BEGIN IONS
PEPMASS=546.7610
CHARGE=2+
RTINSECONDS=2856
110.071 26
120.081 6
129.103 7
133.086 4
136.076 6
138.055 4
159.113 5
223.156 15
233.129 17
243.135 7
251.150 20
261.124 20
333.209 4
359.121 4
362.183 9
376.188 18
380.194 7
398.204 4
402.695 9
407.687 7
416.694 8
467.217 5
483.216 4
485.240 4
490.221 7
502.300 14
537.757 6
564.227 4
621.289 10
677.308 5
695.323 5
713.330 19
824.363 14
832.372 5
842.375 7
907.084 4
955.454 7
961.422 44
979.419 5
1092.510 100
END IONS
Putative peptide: HLEPMSHEL, 0.99
Formula: C47H73N13O15S; Calculated mass: 1091.5070 Da; Source protein: Alpha-2-macroglobulin (A2M, P01023); Position in protein: 460-468; Organism: Homo sapiens; Precursor neutral mass: 1091.507 Da; Stretches of unproven order: P4-M5
Explained peaks:
110.071 immonium H
223.156 a(2)
243.135 y(2)-H2O
251.150 b(2)
362.183 b(3)-H2O
380.194 b(3)
398.204 y(3)
407.687 b(7)-H2O^2+
416.694 b(7)^2+
485.240 y(4)
537.757 prec-H2O^2+
677.308 b(6)-H2O
695.323 b(6)
713.330 y(6)
824.363 y(7)-H2O
832.372 b(7)
842.375 y(7)
955.454 y(8)
961.422 b(8)
1092.510 prec

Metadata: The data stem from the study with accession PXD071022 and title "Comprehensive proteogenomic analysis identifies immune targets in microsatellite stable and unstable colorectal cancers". Species of origin: Homo sapiens. Conditions of this sample: material: primary tumor tissue (colon); clinical group: gastrointestinal stromal tumor; extract: HLA class I peptides (W6/32 immunoprecipitation). Measurement was carried out with no protease digestion. Mass spectrometer used: Orbitrap Ascend.